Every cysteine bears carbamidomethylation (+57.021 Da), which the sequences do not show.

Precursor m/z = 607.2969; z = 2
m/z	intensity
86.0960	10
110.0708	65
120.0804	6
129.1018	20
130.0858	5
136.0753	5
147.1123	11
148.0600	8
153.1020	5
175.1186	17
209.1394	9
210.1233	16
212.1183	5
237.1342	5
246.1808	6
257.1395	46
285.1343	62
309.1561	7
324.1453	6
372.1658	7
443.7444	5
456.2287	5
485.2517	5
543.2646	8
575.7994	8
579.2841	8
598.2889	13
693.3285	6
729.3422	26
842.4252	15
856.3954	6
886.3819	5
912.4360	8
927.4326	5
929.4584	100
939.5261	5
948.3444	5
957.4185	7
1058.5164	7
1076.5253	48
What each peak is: 175.1186 -> y1 +R | 456.2287 -> y4 +SHG | 543.2646 -> y5 +S | 729.3422 -> y6 +W | 842.4252 -> y7 +I | 929.4584 -> y8 +S | 1076.5253 -> y9 +F | 285.1343 -> b2 +HF | 372.1658 -> b3 +S | 485.2517 -> b4 +I | 912.4360 -> y8-NH3 | 1058.5164 -> y9-H2O | 257.1395 -> a2 | 598.2889 -> p-H2O(2+) | 86.0960 -> imm. L/I | 110.0708 -> imm. H | 120.0804 -> imm. F
Proposed peptides:
1. HFSIWSSHGR (99%)
PTMs: none
Intensity explained: 73%
Cleavages seen: 7 of 9
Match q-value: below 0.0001

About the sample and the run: Biological source: Prevotella intermedia ATCC 25611 = DSM 20706. Prevotella intermedia was fractionated into membrane, soluble, detergent-extracted inner membrane and outer membrane vesicle samples to characterise its O-glycoproteome. Some membrane and vesicle samples were partially deglycosylated with trifluoromethanesulfonic acid. Proteins were separated by SDS-PAGE into 12 gel segments, digested and analysed by LC-MS/MS. Sample details: strain: ATCC 25611. Digest: trypsin. Note that the instrument was Orbitrap Fusion Lumos.